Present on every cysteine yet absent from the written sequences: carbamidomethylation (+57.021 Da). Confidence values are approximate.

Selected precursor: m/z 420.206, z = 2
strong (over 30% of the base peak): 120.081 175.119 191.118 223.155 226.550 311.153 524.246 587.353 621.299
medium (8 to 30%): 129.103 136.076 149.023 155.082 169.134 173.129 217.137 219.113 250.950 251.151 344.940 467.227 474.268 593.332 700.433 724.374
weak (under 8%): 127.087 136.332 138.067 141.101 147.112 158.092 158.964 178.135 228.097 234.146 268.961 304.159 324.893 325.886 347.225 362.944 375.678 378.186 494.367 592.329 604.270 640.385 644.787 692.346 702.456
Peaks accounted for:
m/z 311.153: y5^2
m/z 120.081: imm F
m/z 524.246: y4
m/z 621.299: y5
m/z 191.118: a2
m/z 175.119: y1
m/z 155.082: internal PG
m/z 467.227: y3
m/z 219.113: b2
m/z 136.076: imm Y
m/z 604.270: y5-NH3
m/z 304.159: y2
m/z 158.092: y1-NH3
m/z 127.087: internal PG-CO
Assignment: FAPGYER (0.99)
Elemental formula: C39H54N10O11
Monoisotopic mass: 838.3974 Da

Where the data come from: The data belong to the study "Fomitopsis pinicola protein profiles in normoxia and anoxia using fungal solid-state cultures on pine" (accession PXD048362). The biological material was derived from Fomitopsis pinicola. Proteins were cut into peptides with trypsin. MS/MS acquired on Orbitrap Exploris 480.